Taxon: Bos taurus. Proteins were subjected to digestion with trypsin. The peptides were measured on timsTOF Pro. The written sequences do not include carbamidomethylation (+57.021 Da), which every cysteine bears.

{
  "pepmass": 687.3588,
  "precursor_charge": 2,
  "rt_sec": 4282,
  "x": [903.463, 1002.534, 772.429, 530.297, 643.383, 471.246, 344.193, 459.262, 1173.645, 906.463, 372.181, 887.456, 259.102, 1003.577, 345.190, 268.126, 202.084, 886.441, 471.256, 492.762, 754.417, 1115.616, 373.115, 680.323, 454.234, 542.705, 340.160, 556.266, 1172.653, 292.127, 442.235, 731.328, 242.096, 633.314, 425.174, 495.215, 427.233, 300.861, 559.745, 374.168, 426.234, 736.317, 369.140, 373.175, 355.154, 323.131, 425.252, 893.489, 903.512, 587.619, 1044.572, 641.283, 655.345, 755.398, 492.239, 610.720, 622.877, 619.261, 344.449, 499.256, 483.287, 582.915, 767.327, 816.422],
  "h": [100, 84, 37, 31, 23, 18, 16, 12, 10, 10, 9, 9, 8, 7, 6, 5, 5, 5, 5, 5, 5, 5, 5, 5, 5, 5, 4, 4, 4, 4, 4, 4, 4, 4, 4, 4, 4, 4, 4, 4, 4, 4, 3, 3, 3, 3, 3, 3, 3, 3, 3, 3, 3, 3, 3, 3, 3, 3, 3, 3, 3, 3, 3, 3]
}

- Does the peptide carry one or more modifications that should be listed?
  No reportable modification.

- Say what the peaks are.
  y4 459.262; y5 +A 530.297; y6 +I 643.383; y7 +E 772.429; y8 +M 903.463; y9 +V 1002.534; y10 +I 1115.616; y11 +G 1172.653; b2 +NS 202.084; b3 +G 259.102; b4 +I 372.181; b5 +V 471.256; b7 +ME 731.328; y4-NH3 442.235; y7-H2O 754.417; y7-NH3 755.398; y8-NH3 886.441; y9-H2O^2 492.762; b4-NH3 355.154; b5-NH3 454.234; a4 344.193

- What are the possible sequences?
  1. NSGIVMEIANGLR | high

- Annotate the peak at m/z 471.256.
  m/z 471.256 is b5: the first 5 residues (NSGIV), charge 1+.

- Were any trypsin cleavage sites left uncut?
  No.